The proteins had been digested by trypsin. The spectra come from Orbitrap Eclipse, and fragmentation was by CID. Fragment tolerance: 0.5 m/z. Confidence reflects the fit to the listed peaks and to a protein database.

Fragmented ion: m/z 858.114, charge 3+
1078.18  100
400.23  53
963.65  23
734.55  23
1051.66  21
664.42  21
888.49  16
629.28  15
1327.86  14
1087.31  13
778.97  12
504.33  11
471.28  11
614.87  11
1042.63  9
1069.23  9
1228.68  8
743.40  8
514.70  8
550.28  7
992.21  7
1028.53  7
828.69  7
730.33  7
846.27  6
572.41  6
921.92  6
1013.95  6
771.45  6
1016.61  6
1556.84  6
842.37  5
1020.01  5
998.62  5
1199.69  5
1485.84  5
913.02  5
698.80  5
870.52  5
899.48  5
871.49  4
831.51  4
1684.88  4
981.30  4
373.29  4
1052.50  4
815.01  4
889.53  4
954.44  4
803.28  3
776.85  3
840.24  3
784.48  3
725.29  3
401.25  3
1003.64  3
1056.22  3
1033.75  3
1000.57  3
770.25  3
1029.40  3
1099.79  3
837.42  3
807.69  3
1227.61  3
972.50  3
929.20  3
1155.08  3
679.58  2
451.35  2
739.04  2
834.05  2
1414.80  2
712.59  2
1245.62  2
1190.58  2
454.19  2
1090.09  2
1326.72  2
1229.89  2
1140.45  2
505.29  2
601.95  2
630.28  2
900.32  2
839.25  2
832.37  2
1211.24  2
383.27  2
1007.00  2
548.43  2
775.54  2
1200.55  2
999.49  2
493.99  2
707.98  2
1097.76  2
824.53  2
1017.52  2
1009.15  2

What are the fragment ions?
* 400.23 = y4+
* 471.28 = y5+ +A
* 572.41 = y6+ +T
* 629.28 = y7+ +G
* 730.33 = y8+ +T
* 831.51 = y9+ +T
* 888.49 = y10+ +G
* 1016.61 = y11+ +Q
* 1245.62 = y14+ +SAA
* 837.42 = y18++
* 504.33 = b3+ +(tmtpro)-AGA
* 771.45 = b6+ +PGI
* 899.48 = b7+ +Q
* 1028.53 = b8+ +E
* 1228.68 = b10+ +AE
* 1327.86 = b11+ +V
* 1414.80 = b12+ +S
* 1485.84 = b13+ +A
* 1556.84 = b14+ +A
* 778.97 = b14++
* 1684.88 = b15+ +Q
* 972.50 = b18++ +GTT
* 1051.66 = b20++ +GT
* 1087.31 = b21++ +A
* 1199.69 = b24++ +PGA
* 870.52 = y10-H2O+
* 1227.61 = y14-H2O+
* 1326.72 = y15-H2O+
* 734.55 = b13-H2O++
* 963.65 = b18-H2O++
* 1042.63 = b20-H2O++
* 1078.18 = b21-H2O++
* 401.25 = y4+ 13C
* 505.29 = b3+ 13C
* 630.28 = y7+ 13C
* 832.37 = y9+ 13C
* 889.53 = y10+ 13C
* 900.32 = b7+ 13C
* 1017.52 = y11+ 13C
* 1029.40 = b8+ 13C

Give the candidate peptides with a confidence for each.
{"(tmtpro)-AGAPGIQEAEVSAAQGTTGTAPGAR": 0.99}